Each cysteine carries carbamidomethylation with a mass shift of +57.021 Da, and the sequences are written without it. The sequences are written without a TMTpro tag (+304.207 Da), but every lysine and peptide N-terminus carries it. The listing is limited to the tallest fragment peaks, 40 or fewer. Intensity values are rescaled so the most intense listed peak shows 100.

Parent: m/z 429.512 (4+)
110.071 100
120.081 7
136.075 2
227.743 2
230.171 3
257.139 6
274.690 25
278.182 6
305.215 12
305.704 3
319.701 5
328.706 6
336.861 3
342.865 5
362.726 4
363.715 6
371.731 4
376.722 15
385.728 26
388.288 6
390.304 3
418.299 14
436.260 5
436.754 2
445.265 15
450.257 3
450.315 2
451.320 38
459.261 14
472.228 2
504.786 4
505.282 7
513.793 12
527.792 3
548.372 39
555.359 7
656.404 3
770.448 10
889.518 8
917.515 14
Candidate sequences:
* LHTNFHIPK: 0.99
Molecular formula: C68[13C]14H129N17[15N]4O18
Share of listed intensity explained: 79%
Cleavages seen: 8 of 8
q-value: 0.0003
From protein: Tyrosine-protein kinase BAZ1B (BAZ1B, Q9UIG0)
Protein positions: 378-386
Taxon: Homo sapiens
Precursor neutral mass: 1714.019 Da
Peaks accounted for: 110.071 H immonium, 120.081 F immonium, 274.690 y2++, 278.182 b2++, 305.215 whole tag, 319.701 b3-H2O++, 328.706 b3++, 376.722 b4-H2O++, 385.728 b4++, 390.304 a1, 418.299 b1, 450.257 b5-H2O++, 451.320 y1, 459.261 b5++, 527.792 b6++, 548.372 y2, 555.359 b2, 656.404 b3, 770.448 b4, 889.518 a5, 917.515 b5

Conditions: Origin (species): Homo sapiens. Sample details: material: cells. The digest was prepared with trypsin. Fragmentation was carried out by HCD.